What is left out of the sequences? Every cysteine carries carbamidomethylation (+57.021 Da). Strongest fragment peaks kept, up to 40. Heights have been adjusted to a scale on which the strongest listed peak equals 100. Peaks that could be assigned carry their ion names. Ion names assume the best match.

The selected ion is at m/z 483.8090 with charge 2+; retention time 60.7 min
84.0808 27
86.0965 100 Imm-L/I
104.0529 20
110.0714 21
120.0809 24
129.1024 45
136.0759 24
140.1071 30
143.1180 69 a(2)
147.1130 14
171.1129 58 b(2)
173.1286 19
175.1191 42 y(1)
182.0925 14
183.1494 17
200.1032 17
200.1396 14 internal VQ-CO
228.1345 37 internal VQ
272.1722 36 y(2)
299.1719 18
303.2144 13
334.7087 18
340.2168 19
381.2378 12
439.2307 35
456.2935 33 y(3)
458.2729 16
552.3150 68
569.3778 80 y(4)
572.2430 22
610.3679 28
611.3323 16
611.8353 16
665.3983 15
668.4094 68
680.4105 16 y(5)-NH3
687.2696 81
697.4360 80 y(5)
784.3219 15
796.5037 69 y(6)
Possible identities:
  AVVQLK[Propionyl]PR, good, 90%
Elemental formula: C44H79N13O11
Cleavages seen: 6 of 7
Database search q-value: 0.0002
Source protein: Plectin (PLEC, Q15149)
Residues: 927-934
Residues whose order the peaks leave open: A1-V2

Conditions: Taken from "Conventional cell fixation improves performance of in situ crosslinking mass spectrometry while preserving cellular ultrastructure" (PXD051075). Species in the dataset: Escherichia coli and Homo sapiens. Recorded for this sample: strain: A549; material: cells; treatment: 4% formaldehyde fixation; dose: 1 mM labeling reagent; time: 30 min labeling; medium: Ham's F-12K with 10% FBS. The protease here was trypsin. The fragmentation method was HCD, and the measurements were made on Orbitrap Eclipse.